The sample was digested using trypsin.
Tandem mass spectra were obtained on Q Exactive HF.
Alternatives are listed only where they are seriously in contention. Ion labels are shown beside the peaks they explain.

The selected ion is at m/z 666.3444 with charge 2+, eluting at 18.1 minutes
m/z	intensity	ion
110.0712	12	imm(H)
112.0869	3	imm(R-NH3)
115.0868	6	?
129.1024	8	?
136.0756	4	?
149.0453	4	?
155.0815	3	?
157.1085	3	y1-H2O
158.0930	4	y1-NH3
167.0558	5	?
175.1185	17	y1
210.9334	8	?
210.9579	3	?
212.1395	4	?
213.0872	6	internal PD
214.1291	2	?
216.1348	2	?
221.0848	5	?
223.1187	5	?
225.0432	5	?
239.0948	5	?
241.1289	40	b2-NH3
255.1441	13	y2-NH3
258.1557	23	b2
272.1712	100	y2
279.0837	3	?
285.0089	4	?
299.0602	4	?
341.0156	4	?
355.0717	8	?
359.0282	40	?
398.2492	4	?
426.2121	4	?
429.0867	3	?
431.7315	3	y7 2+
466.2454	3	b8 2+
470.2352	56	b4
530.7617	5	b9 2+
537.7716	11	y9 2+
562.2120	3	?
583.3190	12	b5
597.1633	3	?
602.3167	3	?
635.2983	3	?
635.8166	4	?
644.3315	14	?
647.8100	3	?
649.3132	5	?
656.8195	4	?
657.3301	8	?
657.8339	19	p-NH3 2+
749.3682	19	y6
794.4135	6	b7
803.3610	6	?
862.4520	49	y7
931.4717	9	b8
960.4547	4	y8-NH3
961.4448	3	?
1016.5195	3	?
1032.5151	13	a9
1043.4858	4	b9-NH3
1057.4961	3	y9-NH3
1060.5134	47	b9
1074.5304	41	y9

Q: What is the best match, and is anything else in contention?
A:
1. TRPDLPNHEPR (0.99)